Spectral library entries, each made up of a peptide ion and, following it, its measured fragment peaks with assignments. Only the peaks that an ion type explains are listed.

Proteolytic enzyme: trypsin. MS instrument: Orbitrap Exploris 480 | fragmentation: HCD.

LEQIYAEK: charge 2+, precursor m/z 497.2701
[101.071,28%] imm. Q
[102.055,14%] imm. E
[129.103,12%] y1-H2O
[136.076,84%] imm. Y
[147.114,16%] y1
[215.140,100%] a2
[240.100,9%] internal-EQ-H2O
[243.135,49%] b2
[258.110,9%] internal-EQ
[258.147,13%] y2-H2O
[276.158,14%] y2
[347.194,37%] y3
[353.183,8%] b3-H2O
[364.153,8%] internal-YAE
[367.199,21%] y6-H2O²⁺
[371.195,24%] b3
[510.258,74%] y4
[623.344,49%] y5
[733.392,19%] y6-H2O
[734.376,57%] y6-NH3
[751.402,92%] y6
[862.434,17%] y7-H2O
[880.444,63%] y7
Match confidence: 0.99

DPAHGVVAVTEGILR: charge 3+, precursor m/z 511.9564
[102.056,12%] imm. E
[110.072,12%] imm. H
[175.121,15%] y1
[203.105,12%] internal-TE-CO
[231.098,15%] internal-TE
[374.200,24%] b8²⁺
[458.313,90%] y4
[577.279,23%] b6
[587.356,68%] y5
[676.344,34%] b7
[688.402,100%] y6
[747.383,74%] b8
[846.456,26%] b9
Match confidence: 0.99

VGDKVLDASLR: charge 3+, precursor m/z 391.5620
[129.103,72%] a2
[157.098,4%] b2
[175.120,15%] y1
[244.132,11%] a3
[288.206,6%] y2
[301.153,8%] internal-GDK
[372.228,4%] a4
[375.238,21%] y3
[382.210,14%] b4-H2O
[400.222,40%] b4
[446.276,46%] y4
[451.279,17%] y8²⁺
[499.296,9%] b5
[508.799,4%] y9²⁺
[528.300,6%] y10-H2O²⁺
[537.304,38%] y10²⁺
[561.303,52%] y5
[674.387,100%] y6
[773.456,53%] y7
Match confidence: 0.99